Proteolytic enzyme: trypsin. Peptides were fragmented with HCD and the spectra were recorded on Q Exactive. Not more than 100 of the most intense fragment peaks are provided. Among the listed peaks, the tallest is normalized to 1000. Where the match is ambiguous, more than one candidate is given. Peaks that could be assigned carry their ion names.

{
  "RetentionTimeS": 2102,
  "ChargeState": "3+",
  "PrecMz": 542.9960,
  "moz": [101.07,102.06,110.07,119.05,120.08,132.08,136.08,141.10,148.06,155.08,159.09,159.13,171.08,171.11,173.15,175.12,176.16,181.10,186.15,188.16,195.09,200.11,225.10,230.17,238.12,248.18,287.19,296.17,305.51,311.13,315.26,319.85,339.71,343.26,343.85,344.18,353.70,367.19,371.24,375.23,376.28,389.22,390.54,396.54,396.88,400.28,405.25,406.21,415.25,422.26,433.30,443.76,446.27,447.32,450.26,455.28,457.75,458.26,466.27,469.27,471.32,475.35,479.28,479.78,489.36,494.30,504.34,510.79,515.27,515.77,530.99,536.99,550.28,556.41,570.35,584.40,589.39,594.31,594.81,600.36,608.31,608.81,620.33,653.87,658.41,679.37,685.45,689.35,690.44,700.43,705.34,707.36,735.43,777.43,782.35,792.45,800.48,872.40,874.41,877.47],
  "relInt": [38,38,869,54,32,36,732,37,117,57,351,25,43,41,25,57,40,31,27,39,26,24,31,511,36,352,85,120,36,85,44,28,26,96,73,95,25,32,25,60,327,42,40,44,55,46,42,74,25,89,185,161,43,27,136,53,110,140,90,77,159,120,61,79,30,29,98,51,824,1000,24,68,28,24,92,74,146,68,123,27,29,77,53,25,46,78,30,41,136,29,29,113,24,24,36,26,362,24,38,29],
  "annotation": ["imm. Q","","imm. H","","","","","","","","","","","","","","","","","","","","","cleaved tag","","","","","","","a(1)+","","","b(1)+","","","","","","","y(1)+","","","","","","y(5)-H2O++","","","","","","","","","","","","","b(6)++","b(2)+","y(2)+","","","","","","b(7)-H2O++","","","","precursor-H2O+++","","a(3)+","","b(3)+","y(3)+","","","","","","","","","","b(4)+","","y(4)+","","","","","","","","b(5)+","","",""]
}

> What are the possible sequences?
[+229.1629]-IQLTDHTNVK[+229.1629], 0.99

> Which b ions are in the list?
b1, b2, b3, b4, b5 and b6.